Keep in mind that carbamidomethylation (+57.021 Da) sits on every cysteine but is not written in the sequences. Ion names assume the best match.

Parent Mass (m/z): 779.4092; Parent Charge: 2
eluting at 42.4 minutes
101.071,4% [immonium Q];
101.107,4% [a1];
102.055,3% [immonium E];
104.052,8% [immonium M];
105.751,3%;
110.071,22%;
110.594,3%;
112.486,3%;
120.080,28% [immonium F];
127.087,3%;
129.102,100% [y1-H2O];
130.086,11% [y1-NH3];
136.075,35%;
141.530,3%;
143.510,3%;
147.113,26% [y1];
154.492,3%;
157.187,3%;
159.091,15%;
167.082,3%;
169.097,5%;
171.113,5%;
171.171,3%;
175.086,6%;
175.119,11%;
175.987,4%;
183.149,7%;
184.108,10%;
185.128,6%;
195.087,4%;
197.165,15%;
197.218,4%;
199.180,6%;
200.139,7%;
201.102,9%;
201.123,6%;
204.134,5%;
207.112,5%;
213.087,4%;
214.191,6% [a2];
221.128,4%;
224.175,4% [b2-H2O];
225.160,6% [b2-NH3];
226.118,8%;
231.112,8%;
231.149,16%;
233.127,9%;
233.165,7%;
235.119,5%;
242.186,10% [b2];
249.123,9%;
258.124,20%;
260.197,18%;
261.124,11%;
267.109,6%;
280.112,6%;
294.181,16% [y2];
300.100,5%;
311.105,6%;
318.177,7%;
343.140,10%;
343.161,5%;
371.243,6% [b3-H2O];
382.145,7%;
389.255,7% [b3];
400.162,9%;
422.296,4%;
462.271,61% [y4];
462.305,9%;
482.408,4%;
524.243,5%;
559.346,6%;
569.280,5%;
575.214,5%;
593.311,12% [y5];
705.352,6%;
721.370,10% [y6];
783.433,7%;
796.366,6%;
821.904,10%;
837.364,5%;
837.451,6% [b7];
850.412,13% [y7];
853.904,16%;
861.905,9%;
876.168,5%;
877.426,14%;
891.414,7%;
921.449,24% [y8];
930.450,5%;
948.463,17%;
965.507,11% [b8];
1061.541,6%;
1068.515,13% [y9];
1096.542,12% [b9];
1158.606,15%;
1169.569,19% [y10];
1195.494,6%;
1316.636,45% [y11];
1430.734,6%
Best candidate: KIFTFAEQMPAFK (99%)
PTMs: none
Formula: C75H112N16O18S
Calculated monoisotopic mass: 1556.8061 Da
Error: -1.5 ppm
Explained intensity: 45%
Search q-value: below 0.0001
Precursor neutral mass: 1556.804 Da

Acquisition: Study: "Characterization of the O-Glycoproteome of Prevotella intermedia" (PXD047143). Organism of origin: Prevotella intermedia ATCC 25611 = DSM 20706. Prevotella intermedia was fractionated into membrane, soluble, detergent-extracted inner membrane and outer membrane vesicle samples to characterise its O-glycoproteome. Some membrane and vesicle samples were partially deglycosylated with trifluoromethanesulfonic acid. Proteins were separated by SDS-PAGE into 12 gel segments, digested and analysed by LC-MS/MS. Cells lysed and fractionated; SDS-PAGE into 12 gel segments, in-gel trypsin digestion; Dionex UHPLC with Orbitrap Fusion Lumos, FAIMS, HCD/CID/ETD/EThcD. Sample conditions: strain: ATCC 25611. The digesting enzyme was trypsin. Instrument for these spectra: Orbitrap Fusion Lumos.